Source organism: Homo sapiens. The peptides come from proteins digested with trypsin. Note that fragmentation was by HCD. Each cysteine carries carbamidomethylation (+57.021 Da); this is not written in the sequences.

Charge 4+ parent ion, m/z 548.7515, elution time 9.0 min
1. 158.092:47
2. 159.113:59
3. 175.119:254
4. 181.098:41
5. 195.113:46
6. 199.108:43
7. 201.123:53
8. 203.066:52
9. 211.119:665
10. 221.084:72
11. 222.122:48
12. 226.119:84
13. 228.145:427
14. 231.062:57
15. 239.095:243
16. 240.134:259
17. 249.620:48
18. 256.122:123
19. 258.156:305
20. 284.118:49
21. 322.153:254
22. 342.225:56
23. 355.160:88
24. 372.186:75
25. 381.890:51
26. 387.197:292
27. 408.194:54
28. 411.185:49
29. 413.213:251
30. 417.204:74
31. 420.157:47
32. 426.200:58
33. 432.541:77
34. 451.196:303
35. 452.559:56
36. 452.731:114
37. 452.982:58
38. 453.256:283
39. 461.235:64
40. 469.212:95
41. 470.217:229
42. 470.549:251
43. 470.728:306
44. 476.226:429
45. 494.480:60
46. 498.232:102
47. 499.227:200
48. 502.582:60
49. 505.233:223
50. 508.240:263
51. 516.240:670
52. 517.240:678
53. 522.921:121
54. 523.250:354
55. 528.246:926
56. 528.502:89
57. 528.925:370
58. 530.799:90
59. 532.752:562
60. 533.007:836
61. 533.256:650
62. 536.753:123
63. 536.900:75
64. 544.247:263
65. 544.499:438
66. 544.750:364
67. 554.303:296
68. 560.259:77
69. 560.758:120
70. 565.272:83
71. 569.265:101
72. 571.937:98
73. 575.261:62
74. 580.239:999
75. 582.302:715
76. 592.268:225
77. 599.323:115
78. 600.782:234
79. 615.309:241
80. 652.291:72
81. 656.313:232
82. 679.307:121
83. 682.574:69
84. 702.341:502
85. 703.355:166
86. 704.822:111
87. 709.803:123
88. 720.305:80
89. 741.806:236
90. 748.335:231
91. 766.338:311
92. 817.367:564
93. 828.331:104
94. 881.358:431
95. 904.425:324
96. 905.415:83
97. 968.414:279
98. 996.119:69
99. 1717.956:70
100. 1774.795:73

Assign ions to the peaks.
y1 +R = 175.119 | y2 +M[Oxidation] = 322.153 | y3 +E = 451.196 | y4 +E = 580.239 | y5 +V = 679.307 | y6 +S = 766.338 | y7 +D = 881.358 | y8 2+ +K = 505.233 | y9 2+ +Q = 569.265 | y12 2+ +DDD = 741.806 | b2 +AR = 228.145 | b4 +PQ = 453.256 | b5 +E = 582.302 | b7 2+ +KD = 413.213 | b8 2+ +D = 470.728 | b9 2+ +D = 528.246 | b10 2+ +Q = 592.268 | b11 2+ +K = 656.313 | b12 3+ +D = 476.226 | y1-NH3 = 158.092 | y2-CH4SO = 258.156 | y3-CH4SO = 387.197 | y4-CH4SO = 516.240 | y5-CH4SO = 615.309 | y6-CH4SO = 702.341 | y6-H2O = 748.335 | y7-CH4SO = 817.367 | y9-H2O 2+ = 560.259 | y12-CH4SO 2+ = 709.803 | b2-NH3 = 211.119 | b5-NH3 = 565.272 | b12-H2O 2+ = 704.822 | a5 = 554.303 | parent-CH4SO 4+ = 532.752 | parent-H2O 4+ = 544.247 | parent-NH3 4+ = 544.499 | internal DS = 203.066 | internal PQ = 226.119 | internal DD = 231.062 | internal PQE = 355.160 | internal DQK = 372.186 | parent-CH4SO 4+ M+1 = 533.007 | parent-CH4SO 4+ M+2 = 533.256 | parent-NH3 4+ M+1 = 544.750

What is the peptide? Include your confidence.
{"ARPQEKDDDQKDSVEEM[Oxidation]R": 0.99}

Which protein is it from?
Probable ATP-dependent RNA helicase DHX37 (DHX37, Q8IY37), residues 498 to 515.

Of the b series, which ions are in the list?
b2, b4, b5, b7, b8, b9, b10, b11 and b12.

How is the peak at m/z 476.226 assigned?
m/z 476.226 corresponds to b12 3+, i.e. the first 12 residues (ARPQEKDDDQKD), charge 3+.